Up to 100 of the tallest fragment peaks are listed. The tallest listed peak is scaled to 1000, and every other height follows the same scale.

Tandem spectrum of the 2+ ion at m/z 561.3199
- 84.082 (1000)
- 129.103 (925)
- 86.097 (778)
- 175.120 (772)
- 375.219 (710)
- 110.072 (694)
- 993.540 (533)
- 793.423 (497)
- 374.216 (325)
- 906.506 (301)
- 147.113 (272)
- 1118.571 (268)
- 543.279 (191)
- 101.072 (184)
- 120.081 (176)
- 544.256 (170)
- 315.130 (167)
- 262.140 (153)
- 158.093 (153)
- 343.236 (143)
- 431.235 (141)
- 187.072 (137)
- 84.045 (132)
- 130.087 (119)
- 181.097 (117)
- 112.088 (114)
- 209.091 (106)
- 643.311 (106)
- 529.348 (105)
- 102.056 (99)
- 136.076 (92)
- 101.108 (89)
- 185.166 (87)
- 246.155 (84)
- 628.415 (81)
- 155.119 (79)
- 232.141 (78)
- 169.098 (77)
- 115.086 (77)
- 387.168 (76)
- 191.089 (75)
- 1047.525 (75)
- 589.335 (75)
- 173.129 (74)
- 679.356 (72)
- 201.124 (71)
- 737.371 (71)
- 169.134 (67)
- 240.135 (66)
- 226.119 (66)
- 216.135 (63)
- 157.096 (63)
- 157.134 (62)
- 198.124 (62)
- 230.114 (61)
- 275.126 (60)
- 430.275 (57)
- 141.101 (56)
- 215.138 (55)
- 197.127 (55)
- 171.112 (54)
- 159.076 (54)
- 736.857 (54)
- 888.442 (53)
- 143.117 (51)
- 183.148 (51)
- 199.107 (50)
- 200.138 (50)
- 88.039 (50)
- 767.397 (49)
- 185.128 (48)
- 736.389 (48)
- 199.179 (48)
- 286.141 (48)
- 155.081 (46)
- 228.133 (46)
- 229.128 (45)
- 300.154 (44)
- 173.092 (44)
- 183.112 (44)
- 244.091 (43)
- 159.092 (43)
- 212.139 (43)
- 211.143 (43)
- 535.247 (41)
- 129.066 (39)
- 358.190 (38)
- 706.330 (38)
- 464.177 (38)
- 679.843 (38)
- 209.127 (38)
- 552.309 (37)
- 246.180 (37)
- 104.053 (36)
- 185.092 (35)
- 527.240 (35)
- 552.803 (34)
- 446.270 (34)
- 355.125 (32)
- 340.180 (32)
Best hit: KSIGFTEIAR - confident
Mods: none
Monoisotopic mass: 1120.6241 Da
Mass error: +1.1 ppm
Cleavages seen: 6 of 9
From protein: Major myo-inositol transporter IolT (iolT1, A0ABY3Z3J1)
Position in protein: 295-304
Explained peaks:
84.082  imm. K-NH3
86.097  imm. L/I
175.120  y1
993.540  y9
793.423  y7
906.506  y8
120.081  imm. F
158.093  y1-NH3
84.045  imm. E-H2O
112.088  imm. R-NH3
102.056  imm. E
101.108  a1
246.155  y2
589.335  y5
216.135  b2
198.124  b2-H2O
199.107  b2-NH3
229.128  y2-NH3
552.803  precursor-NH3++

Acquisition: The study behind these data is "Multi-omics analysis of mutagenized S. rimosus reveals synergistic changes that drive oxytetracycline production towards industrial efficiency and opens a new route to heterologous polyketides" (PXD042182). Taxonomy: Streptomyces rimosus subsp. rimosus. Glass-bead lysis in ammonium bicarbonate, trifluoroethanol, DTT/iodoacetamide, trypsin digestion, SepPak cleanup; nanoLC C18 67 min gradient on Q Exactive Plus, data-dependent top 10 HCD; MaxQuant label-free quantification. Sample conditions: material: cells. Enzyme: trypsin. Where isotope peaks gave a fragment's charge, it was converted to its singly charged m/z.